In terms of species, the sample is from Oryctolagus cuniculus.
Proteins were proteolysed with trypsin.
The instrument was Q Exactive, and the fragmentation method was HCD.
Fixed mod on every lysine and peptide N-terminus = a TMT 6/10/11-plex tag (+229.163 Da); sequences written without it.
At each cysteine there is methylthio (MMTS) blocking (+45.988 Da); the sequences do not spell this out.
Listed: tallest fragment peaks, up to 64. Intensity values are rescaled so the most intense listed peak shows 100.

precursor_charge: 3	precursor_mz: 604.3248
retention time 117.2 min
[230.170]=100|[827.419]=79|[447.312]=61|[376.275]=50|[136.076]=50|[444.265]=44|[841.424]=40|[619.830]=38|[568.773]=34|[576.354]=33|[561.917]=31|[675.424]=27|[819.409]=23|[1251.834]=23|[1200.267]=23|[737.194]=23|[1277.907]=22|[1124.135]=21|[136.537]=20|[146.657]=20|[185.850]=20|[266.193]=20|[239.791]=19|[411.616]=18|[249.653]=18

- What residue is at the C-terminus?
  K, that is, lysine.

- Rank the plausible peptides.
  VDEERYDVEAK
P(correct): 0.99

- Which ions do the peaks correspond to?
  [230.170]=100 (intact tag)|[827.419]=79 (?)|[447.312]=61 (y2)|[376.275]=50 (y1)|[136.076]=50 (Y immonium)|[444.265]=44 (b2)|[841.424]=40 (b5-NH3)|[619.830]=38 (y8^2)|[568.773]=34 (b7^2)|[576.354]=33 (y3)|[561.917]=31 (?)|[675.424]=27 (y4)|[819.409]=23 (?)|[1251.834]=23 (?)|[1200.267]=23 (?)|[737.194]=23 (?)|[1277.907]=22 (?)|[1124.135]=21 (?)|[136.537]=20 (?)|[146.657]=20 (?)|[185.850]=20 (?)|[266.193]=20 (?)|[239.791]=19 (?)|[411.616]=18 (?)|[249.653]=18 (?)